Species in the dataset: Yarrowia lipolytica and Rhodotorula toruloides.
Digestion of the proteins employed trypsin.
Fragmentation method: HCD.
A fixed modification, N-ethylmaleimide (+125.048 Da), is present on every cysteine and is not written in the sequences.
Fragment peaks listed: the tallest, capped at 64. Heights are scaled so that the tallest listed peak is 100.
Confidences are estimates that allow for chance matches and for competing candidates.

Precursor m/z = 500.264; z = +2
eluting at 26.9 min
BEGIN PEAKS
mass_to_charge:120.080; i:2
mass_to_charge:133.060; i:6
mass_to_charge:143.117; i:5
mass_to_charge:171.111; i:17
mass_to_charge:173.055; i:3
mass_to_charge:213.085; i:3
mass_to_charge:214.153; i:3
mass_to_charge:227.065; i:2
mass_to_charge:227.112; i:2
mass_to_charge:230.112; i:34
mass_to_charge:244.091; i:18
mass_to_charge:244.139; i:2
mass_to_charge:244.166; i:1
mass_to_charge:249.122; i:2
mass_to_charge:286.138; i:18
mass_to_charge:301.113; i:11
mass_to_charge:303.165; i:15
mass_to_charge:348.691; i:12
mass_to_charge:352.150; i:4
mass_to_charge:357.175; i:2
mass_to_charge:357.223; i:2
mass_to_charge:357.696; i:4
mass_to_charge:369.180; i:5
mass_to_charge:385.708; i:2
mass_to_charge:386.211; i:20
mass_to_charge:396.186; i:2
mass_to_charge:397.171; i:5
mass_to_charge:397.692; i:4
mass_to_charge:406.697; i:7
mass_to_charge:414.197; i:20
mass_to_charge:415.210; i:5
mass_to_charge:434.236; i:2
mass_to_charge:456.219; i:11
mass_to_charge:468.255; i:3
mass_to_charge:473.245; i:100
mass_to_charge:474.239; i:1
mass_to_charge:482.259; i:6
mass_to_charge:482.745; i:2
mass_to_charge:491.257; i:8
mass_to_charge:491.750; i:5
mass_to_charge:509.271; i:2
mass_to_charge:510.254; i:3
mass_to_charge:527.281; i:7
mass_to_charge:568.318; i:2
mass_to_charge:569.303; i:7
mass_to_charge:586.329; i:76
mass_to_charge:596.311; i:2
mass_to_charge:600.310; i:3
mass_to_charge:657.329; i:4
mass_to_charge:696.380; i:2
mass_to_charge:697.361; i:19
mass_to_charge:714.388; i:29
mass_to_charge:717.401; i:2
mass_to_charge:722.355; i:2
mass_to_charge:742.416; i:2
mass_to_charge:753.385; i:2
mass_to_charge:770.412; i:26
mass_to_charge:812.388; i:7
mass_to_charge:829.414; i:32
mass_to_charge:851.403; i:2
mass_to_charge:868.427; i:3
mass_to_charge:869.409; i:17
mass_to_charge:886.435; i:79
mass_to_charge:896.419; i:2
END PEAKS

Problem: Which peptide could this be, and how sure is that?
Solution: LGDQLSRPN (confidence 99%)

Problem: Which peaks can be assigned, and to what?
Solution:
133.060  y1
143.117  a2
171.111  b2
173.055  int GD
213.085  y2-NH3
230.112  y2
244.091  int DQ
244.139  int SR
286.138  b3
301.113  int GDQ
348.691  y6-H2O(2+)
357.175  int DQL
357.223  int LSR
357.696  y6(2+)
385.708  b7(2+)
386.211  y3
396.186  b4-H2O
397.171  b4-NH3
406.697  y7-NH3(2+)
414.197  b4
415.210  y7(2+)
434.236  b8(2+)
456.219  y4-NH3
473.245  y4
491.257  p-H2O(2+)
491.750  p-NH3(2+)
509.271  b5-H2O
510.254  b5-NH3
527.281  b5
568.318  y5-H2O
569.303  y5-NH3
586.329  y5
696.380  y6-H2O
697.361  y6-NH3
714.388  y6
742.416  a7
753.385  b7-NH3
770.412  b7
812.388  y7-NH3
829.414  y7
868.427  y8-H2O
869.409  y8-NH3
886.435  y8

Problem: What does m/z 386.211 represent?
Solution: m/z 386.211 corresponds to y3, i.e. the last 3 residues (RPN), charge 1+.

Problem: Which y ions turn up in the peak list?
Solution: y1, y2, y3, y4, y5, y6, y7 and y8.

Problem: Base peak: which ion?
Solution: The signal at m/z 473.245 is annotated y4: the last 4 residues (SRPN), charge 1+.

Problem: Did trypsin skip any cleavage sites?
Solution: Missed sites: 0.